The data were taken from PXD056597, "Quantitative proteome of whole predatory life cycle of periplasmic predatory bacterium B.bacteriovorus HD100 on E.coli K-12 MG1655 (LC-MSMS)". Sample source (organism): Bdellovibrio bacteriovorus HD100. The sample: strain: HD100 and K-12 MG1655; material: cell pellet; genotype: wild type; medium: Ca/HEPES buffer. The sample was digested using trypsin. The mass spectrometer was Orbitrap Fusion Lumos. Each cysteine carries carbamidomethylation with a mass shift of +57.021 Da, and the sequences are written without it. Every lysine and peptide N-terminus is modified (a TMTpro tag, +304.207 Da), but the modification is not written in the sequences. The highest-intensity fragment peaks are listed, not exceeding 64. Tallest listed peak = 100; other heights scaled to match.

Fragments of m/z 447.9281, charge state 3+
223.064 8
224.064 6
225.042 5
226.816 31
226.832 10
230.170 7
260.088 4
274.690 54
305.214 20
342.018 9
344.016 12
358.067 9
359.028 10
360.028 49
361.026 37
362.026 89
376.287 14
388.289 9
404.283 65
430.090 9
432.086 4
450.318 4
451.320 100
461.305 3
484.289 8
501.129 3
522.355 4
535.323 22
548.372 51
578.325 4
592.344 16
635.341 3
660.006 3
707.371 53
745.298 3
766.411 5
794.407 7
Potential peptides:
1) VMGDSPK	98%
PTMs: only the fixed ones
Formula: C46[13C]14H102N10[15N]4O17S
Calculated mass: 1340.7619 Da
Matched intensity: 55%
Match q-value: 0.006
Organism: Bdellovibrio bacteriovorus
Observed mass: 1340.762 Da
Annotated peaks: 260.088 = internal-GDS, 274.690 = y2^2, 305.214 = intact tag, 376.287 = a1, 404.283 = b1, 451.320 = y1, 535.323 = b2, 548.372 = y2, 592.344 = b3, 707.371 = b4, 766.411 = a5, 794.407 = b5